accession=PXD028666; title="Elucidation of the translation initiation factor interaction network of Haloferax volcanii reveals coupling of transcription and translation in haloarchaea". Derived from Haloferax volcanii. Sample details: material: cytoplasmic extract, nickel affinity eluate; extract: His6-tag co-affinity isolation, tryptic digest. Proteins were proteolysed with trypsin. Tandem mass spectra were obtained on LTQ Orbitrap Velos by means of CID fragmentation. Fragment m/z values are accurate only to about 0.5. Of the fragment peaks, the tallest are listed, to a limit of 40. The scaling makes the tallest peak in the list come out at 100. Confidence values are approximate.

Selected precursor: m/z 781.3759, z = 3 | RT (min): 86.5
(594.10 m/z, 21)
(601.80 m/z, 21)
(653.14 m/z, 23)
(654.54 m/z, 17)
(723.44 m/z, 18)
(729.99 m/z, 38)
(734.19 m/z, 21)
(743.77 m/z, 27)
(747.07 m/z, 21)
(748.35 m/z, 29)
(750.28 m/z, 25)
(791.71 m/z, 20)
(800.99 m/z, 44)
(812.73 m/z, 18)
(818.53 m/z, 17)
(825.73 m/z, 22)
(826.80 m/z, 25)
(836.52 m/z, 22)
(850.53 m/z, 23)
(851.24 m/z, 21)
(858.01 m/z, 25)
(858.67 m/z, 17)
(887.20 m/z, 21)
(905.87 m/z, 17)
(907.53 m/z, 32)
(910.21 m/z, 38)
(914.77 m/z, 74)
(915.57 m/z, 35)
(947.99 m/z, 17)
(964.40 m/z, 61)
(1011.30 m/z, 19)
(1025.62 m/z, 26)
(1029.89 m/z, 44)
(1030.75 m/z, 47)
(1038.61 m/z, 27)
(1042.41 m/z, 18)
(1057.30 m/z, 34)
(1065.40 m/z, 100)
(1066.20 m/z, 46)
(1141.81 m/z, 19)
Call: LVAMVLDAATRYN(+0.98)GM(+15.99)DETAQR
Probability correct: 80%
Not ruled out: LVAMVLDAATRYNGM(+15.99)DETAQ(+0.98)R 10%
Observed mass: 2341.106 Da
Fragment assignments for the leading candidate: 1038.61 -> y9, 729.99 -> y12^2, 800.99 -> y14^2, 858.67 -> y15^2, 914.77 -> y16^2, 964.40 -> y17^2, 1029.89 -> y18^2, 1065.40 -> y19^2, 1141.81 -> b11, 653.14 -> b12^2, 812.73 -> b15^2